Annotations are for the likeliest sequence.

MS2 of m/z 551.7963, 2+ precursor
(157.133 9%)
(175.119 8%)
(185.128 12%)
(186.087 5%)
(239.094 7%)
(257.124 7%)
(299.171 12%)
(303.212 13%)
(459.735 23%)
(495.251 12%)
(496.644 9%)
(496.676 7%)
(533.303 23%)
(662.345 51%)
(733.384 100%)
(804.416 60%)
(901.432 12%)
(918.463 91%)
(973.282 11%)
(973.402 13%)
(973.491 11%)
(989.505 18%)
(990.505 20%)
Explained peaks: y1 (175.119), y2 (303.212), y4 (533.303), y5 (662.345), y6 (733.384), y7 (804.416), y8 (918.463), y8(2+) (459.735), y9 (989.505), y9(2+) (495.251), b2 (185.128), b3 (299.171), y8-NH3 (901.432), a2 (157.133), internal AN (186.087), internal ANA (257.124), y9 M+1 (990.505)
Putative peptide: LANAAETEKR (confidence 0.99)
Modified residues: none; Precursor mass error: +0.2 ppm; Bond coverage: 8 of 9

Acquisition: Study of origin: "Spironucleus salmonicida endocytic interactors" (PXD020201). This one is from Spironucleus salmonicida. The sample: extract: native anti-HA co-immunoprecipitation eluate. Enzyme: trypsin. The spectra were recorded on Orbitrap Fusion Lumos.